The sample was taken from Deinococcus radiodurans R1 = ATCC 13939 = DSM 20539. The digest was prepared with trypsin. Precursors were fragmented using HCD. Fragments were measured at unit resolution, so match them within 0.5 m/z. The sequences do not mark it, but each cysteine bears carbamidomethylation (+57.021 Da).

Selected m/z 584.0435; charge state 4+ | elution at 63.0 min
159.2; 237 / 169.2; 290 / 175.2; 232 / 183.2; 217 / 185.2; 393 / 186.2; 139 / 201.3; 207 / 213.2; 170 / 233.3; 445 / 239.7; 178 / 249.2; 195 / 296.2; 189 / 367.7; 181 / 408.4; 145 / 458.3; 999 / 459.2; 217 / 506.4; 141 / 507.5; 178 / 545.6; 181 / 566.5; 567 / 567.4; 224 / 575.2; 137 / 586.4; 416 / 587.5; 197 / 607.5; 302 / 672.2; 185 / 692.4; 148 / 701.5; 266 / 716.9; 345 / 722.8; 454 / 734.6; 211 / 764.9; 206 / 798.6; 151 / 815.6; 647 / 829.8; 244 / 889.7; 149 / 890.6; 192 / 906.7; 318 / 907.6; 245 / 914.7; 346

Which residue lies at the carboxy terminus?
Arginine, i.e. R.

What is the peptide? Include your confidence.
  APLGTHVEWEAEVVNDKPGER (prob. 99%)

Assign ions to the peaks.
159.2: immonium W, 169.2: b2, 175.2: y1, 408.4: y7++, 458.3: y4, 459.2: y4 iso1, 507.5: y9++, 586.4: y5, 587.5: y5 iso1, 607.5: y11++, 672.2: y12++, 701.5: y6, 722.8: y19+++, 764.9: y13++, 798.6: y7-NH3, 815.6: y7, 829.8: y14++, 914.7: y8

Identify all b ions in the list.
b2.